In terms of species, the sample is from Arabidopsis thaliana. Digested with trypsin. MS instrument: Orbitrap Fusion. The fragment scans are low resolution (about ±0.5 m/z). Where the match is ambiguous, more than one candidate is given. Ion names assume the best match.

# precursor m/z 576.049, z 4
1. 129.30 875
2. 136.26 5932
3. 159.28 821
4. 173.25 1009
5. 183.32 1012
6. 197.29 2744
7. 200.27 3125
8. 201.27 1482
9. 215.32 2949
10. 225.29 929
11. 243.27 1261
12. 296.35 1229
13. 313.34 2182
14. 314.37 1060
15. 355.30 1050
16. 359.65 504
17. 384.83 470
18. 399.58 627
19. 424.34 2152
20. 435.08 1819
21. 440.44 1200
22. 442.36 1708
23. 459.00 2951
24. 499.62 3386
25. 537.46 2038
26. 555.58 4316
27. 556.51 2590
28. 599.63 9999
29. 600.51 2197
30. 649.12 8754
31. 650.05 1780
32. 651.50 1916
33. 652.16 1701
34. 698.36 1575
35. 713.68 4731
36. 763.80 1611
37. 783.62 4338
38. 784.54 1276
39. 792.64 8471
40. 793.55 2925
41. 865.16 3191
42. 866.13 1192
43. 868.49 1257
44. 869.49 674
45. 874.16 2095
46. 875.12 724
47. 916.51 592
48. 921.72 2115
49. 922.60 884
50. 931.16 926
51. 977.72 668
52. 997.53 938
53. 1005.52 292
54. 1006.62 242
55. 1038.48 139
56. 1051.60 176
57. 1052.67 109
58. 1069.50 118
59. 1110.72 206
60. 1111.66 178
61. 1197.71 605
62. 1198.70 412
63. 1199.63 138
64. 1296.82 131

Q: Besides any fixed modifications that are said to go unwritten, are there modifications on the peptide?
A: No modifications to list.

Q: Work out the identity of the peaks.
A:
y3	440.44
y5	698.36
y6++	399.58
y7	868.49
y7++	435.08
y8	997.53
y8++	499.62
y9	1110.72
y10	1197.71
y10++	599.63
y11	1296.82
y11++	649.12
y12++	713.68
y13++	763.80
y14++	792.64
y15++	874.16
b2	243.27
b4	442.36
b6++	359.65
b9	1005.52
y14-H2O++	783.62
y15-H2O++	865.16
b4-H2O	424.34
b5 or y9++	555.58
Y immonium	136.26
y7 isotope	869.49
y9 isotope	1111.66
y10 isotope	1198.70

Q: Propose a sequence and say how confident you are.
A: {"EIAQLYGTEVSLEAVEEHRK": 0.99}

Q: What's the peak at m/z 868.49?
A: That peak, m/z 868.49, is y7: the last 7 residues (AVEEHRK), charge 1+.

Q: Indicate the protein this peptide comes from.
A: (thale cress) hypothetical protein (AT9943_LOCUS13494, A0A7G2EWY9), residues 101 to 120 (other genes whose proteins hold it: 4).

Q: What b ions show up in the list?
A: b2, b4, b6 and b9.